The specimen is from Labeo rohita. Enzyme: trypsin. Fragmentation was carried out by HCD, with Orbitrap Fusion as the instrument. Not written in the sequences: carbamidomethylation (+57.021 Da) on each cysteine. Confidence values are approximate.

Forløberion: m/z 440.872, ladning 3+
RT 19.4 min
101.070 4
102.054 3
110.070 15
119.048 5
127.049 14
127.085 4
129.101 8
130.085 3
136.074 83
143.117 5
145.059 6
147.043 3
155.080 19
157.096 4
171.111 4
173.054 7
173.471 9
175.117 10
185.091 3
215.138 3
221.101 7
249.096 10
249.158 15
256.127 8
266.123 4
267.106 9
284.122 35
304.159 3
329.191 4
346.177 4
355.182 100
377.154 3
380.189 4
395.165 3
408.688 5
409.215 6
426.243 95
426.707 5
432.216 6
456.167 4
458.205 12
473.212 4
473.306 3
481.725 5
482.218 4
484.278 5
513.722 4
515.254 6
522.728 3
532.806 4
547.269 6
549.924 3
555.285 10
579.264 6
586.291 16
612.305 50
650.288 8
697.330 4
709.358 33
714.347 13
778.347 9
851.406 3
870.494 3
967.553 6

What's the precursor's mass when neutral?
1319.594 Da, obtained as 3 × (m/z − 1.00728).

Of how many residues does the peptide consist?
A total of 10 residues.

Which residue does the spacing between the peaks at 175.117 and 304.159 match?
gap=129.042; residue=glutamate (E); residue mass=129.043

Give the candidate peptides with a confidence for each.
1. YLEHQAM(ox)QER (almost certain, 99%)

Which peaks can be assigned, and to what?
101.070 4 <imm. Q>
102.054 3 <imm. E>
110.070 15 <imm. H>
119.048 5 <?>
127.049 14 <?>
127.085 4 <?>
129.101 8 <?>
130.085 3 <?>
136.074 83 <imm. Y>
143.117 5 <?>
145.059 6 <?>
147.043 3 <?>
155.080 19 <?>
157.096 4 <?>
171.111 4 <?>
173.054 7 <?>
173.471 9 <?>
175.117 10 <y1>
185.091 3 <?>
215.138 3 <?>
221.101 7 <?>
249.096 10 <?>
249.158 15 <a2>
256.127 8 <?>
266.123 4 <?>
267.106 9 <?>
284.122 35 <?>
304.159 3 <y2>
329.191 4 <?>
346.177 4 <?>
355.182 100 <?>
377.154 3 <int. EHQ-H2O>
380.189 4 <int. LEH>
395.165 3 <int. EHQ>
408.688 5 <?>
409.215 6 <?>
426.243 95 <?>
426.707 5 <?>
432.216 6 <y3>
456.167 4 <?>
458.205 12 <y7^2>
473.212 4 <?>
473.306 3 <?>
481.725 5 <?>
482.218 4 <?>
484.278 5 <?>
513.722 4 <y8-H2O^2>
515.254 6 <y4-CH4SO>
522.728 3 <y8^2>
532.806 4 <?>
547.269 6 <y9-CH4SO^2>
549.924 3 <?>
555.285 10 <?>
579.264 6 <y9^2>
586.291 16 <y5-CH4SO>
612.305 50 <?>
650.288 8 <y5>
697.330 4 <?>
709.358 33 <?>
714.347 13 <y6-CH4SO>
778.347 9 <y6>
851.406 3 <y7-CH4SO>
870.494 3 <?>
967.553 6 <?>